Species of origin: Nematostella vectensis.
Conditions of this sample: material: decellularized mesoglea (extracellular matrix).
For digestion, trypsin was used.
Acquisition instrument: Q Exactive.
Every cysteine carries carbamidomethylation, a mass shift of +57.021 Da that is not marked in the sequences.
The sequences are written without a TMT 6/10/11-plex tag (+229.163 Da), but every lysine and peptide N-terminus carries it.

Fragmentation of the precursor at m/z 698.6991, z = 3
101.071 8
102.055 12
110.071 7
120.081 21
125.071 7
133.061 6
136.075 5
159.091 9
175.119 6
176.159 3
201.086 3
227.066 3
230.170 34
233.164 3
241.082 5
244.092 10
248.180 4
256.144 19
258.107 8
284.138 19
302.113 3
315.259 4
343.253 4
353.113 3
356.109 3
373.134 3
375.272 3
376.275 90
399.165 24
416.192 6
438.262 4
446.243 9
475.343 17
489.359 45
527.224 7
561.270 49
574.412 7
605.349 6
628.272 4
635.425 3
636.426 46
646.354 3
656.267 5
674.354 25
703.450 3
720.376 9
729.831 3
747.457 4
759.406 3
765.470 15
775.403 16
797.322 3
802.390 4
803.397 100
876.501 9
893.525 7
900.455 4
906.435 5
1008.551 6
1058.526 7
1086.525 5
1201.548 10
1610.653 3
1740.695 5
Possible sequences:
* TDDIEPWDQEFLK (0.99)
Formula: C90[13C]8H146N18[15N]2O30
Calculated mass: 2093.0723 Da
Mass error: +1.5 ppm
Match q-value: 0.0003
Protein match: S-phase kinase-associated protein 1 (NEMVEDRAFT_v1g164893, A7S0E4)
Protein positions: 81-93
Measured neutral mass: 2093.075 Da
Order not shown by the fragments: T1-D2
Annotated peaks:
imm(Q)	101.071
imm(E)	102.055
imm(F)	120.081
imm(W)	159.091
intact tag	230.170
internal DQ	244.092
internal PW-CO	256.144
internal QE	258.107
internal PW	284.138
internal WD	302.113
internal DQE	373.134
y1+	376.275
internal PWD	399.165
y5-H2O++	438.262
b2+	446.243
y2+	489.359
internal PWDQ	527.224
b3+	561.270
y3+	636.426
y8++	646.354
internal PWDQE	656.267
b4+	674.354
y4-H2O+	747.457
y4+	765.470
a5+	775.403
b5+	803.397
y5-NH3+	876.501
y5+	893.525
b6+	900.455
y6+	1008.551
a7+	1058.526
b7+	1086.525
b8+	1201.548